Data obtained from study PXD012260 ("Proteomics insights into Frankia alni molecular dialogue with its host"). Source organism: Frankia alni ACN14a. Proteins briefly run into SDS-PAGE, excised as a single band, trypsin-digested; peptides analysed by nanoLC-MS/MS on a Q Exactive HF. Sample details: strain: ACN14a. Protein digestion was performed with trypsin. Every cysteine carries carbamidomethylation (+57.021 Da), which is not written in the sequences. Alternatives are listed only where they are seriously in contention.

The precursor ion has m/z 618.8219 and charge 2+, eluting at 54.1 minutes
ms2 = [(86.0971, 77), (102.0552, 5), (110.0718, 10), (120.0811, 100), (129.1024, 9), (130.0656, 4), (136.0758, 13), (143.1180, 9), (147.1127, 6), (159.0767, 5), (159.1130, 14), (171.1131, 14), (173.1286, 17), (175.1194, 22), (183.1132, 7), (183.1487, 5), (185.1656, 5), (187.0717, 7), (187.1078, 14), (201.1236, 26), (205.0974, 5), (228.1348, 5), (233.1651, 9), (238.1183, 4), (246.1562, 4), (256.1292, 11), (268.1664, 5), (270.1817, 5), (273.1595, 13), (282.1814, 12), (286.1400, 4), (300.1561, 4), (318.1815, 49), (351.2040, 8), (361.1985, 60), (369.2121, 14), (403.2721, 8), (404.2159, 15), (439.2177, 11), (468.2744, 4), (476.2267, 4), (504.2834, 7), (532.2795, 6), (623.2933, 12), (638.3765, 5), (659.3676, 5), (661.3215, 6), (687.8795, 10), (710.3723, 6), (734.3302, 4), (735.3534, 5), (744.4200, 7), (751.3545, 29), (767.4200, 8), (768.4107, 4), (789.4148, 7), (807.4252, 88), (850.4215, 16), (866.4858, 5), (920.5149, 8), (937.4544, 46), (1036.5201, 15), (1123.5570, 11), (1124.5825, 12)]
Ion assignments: {"120.0811": "F immonium", "86.0971": "L/I immonium", "361.1985": "y(2)", "937.4544": "y(7)", "751.3545": "y(5)", "201.1236": "b(2)", "175.1194": "y(1)", "173.1286": "a(2)", "850.4215": "y(6)", "1036.5201": "y(8)", "159.1130": "internal-SV-CO", "187.1078": "internal-SV", "369.2121": "b(4)-H2O", "282.1814": "b(3)-H2O", "623.2933": "y(4)", "1123.5570": "y(9)", "183.1132": "b(2)-H2O", "228.1348": "internal-VQ", "476.2267": "y(3)", "734.3302": "y(5)-NH3"}
Leading candidate: LSVSVQFDWR
Match probability: 99%
Not ruled out: nothing close
Modifications: none
Error: -0.5 ppm
Share of listed intensity explained: 53%
Cleavages seen: 9 of 9
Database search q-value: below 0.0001
Protein's organism: Frankia alni
Residues the ladder does not order: none
Further peaks fit a co-eluting peptide: LGFLPGTLYEK, charge 2, m/z 619.34; its peaks: y(1) 147.1127, b(2) 171.1131, b(3) 318.1815, y(3) 439.2177, y(6) 710.3723, y(7) 807.4252, y(8) 920.5149